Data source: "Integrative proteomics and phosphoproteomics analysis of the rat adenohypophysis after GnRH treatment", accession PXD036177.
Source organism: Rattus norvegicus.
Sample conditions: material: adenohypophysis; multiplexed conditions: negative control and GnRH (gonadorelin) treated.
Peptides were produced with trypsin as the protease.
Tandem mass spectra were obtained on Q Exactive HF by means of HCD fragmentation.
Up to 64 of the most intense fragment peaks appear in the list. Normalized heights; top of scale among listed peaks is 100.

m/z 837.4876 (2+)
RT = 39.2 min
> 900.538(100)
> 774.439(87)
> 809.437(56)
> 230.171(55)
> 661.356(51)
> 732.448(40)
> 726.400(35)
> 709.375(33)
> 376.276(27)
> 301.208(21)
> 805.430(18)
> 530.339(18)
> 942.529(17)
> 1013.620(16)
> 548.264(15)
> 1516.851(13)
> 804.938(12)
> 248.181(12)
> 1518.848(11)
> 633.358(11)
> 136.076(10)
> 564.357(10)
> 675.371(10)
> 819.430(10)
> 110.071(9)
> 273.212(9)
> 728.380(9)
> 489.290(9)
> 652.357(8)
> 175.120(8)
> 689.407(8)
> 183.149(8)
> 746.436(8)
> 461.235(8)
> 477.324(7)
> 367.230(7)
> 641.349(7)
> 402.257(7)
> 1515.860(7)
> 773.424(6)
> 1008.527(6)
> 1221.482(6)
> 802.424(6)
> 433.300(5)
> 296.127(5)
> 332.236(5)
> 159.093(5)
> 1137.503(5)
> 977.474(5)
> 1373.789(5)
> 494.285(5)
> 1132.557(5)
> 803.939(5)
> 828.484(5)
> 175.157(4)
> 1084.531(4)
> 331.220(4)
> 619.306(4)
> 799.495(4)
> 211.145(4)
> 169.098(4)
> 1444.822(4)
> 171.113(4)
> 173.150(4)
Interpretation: (tmt)-AC(cam)SLLPAPASTK(tmt) (confident)
Mods: a TMT 6/10/11-plex tag on the N-terminus, carbamidomethylation on C2 and a TMT 6/10/11-plex tag on K12
Formula: C68[13C]8H130N16[15N]2O21S
Error: +1.1 ppm
Cleavages seen: 8 of 11
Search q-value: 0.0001
From protein: Prosaposin (Psap, P10960)
Protein positions: 344-355
Observed mass: 1672.961 Da
Residues the ladder does not order: S3-L4, P6-A7, P8-A9
Ions assigned:
* 169.098 = int PA
* 183.149 = int LP-CO
* 211.145 = int LP
* 230.171 = intact tag
* 273.212 = a1
* 301.208 = b1
* 376.276 = y1
* 461.235 = b2
* 477.324 = y2
* 564.357 = y3
* 633.358 = a4
* 661.356 = b4
* 732.448 = y5
* 774.439 = b5
* 828.484 = precursor-H2O^2
* 900.538 = y7
* 942.529 = b7
* 1013.620 = y8